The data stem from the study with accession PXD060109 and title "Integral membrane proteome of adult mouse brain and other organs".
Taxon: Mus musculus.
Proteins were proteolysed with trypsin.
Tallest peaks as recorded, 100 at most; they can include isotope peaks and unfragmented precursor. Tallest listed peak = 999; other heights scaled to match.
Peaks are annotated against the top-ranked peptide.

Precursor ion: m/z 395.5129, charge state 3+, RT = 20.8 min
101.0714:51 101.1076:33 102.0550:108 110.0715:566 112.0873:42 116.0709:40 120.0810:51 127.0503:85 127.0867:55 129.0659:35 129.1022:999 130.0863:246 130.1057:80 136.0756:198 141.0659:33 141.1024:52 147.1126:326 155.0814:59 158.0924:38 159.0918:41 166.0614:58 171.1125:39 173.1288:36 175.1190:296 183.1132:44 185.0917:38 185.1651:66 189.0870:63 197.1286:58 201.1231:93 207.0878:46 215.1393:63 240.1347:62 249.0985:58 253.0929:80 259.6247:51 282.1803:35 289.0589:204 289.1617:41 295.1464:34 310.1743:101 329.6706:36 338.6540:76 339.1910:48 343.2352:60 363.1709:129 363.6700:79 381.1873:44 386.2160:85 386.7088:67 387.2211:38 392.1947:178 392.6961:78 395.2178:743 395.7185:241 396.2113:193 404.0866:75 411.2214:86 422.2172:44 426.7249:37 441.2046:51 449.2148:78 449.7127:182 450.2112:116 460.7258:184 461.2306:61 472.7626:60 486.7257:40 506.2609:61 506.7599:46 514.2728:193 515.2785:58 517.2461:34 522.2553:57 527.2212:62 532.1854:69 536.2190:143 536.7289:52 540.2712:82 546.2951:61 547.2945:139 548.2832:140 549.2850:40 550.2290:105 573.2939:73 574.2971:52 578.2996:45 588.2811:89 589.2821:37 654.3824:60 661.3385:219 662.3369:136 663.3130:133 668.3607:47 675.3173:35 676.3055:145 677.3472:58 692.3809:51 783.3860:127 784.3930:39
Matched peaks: y1 (147.11), y2 (310.17), y3 (411.22), y4 (540.27), y5 (668.36), y6 (783.39), y6++ (392.19), y7++ (460.73), y8++ (536.22), y1-H2O (129.10), y1-NH3 (130.09), y4-H2O (522.26), y8-H2O++ (527.22), internal HDK (381.19), internal C[Trioxidation]HD (404.09), K immonium (101.11), E immonium (102.06), H immonium (110.07), Y immonium (136.08), y1-H2O M+1 (130.11), y6++ M+1 (392.70), y7++ M+1 (461.23), y6 M+1 (784.39)
Leading candidate: LC[Trioxidation]HDKETYK
Probability correct: 90%
Molecular formula: C49H77N13O19S
Bond coverage: 8 of 8
Protein match: Integral membrane protein 2B (Itm2b, O89051)
Position in protein: 222-230
Species: Mus musculus
Neutral mass: 1183.517 Da
Stretches of unproven order: none